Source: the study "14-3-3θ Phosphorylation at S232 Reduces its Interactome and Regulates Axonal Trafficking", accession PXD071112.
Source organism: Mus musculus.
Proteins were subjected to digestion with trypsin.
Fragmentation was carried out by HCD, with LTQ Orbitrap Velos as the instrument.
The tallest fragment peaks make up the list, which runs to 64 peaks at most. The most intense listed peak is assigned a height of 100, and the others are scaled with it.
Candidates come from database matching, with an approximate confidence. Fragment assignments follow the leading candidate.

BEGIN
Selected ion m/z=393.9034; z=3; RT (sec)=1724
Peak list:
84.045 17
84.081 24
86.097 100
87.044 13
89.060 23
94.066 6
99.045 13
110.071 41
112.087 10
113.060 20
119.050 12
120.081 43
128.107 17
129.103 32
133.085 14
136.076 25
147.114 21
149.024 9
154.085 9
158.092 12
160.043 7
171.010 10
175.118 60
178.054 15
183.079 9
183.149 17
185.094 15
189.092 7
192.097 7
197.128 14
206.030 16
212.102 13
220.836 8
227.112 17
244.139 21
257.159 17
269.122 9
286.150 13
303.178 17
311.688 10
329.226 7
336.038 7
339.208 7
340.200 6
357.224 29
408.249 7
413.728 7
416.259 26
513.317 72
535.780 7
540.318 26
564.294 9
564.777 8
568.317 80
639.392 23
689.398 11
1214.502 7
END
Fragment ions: 84.045 is imm Q-NH3, 86.097 is imm L/I, 112.087 is imm R-NH3, 158.092 is y1-NH3, 175.118 is y1, 197.128 is int(VP), 212.102 is int(PN), 227.112 is b2-NH3, 244.139 is b2, 257.159 is y4^2, 286.150 is y2-NH3, 303.178 is y2, 329.226 is a3, 339.208 is b3-H2O, 340.200 is b3-NH3, 357.224 is b3, 416.259 is y3, 513.317 is y4, 568.317 is b5
Proposed sequence: SRLPNVPLQR
Posterior probability: 99%
Other candidates: n/a
Modifications: none; Elemental formula: C51H90N18O14; Theoretical neutral mass: 1178.6884 Da; Share of listed intensity explained: 49%; Bonds covered: 7 of 9; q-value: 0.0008; Source protein: Regulating synaptic membrane exocytosis protein 1 (Rims1, Q99NE5); Residues: 802-811; Taxon: Mus musculus; Measured neutral mass: 1178.688 Da